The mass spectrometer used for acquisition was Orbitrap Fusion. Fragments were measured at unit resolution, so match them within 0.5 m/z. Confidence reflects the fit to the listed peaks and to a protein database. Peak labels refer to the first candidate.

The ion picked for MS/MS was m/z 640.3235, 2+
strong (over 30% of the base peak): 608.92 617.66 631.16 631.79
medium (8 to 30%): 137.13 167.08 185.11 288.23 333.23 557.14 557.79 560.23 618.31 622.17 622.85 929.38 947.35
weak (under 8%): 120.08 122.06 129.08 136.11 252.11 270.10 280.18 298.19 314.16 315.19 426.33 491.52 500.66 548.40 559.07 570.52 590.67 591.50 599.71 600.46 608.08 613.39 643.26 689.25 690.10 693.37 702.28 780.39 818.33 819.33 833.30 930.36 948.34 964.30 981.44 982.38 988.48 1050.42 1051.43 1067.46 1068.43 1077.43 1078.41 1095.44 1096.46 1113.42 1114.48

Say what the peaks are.
185.11,y1+
298.19,y2+
560.23,y4+
689.25,y5+
818.33,y6+
947.35,y7+
1113.42,y8+
557.14,y8++
333.23,b2+
982.38,b7+
167.08,y1-H2O+
280.18,y2-H2O+
929.38,y7-H2O+
315.19,b2-H2O+
702.28,b5-H2O+
833.30,b6-H2O+
964.30,b7-H2O+
1077.43,b8-H2O+
1067.46,a8+
631.16,precursor-H2O++
819.33,y6+ iso1
948.34,y7+ iso1
1114.48,y8+ iso1

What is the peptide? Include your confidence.
R[Label:13C(6)15N(4)]R[Label:13C(6)15N(4)]EEEMMIR[Label:13C(6)15N(4)]
Conf.: very high, 99%

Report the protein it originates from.
Splicing factor, proline- and glutamine-rich (SFPQ, P23246), residues 573 to 581.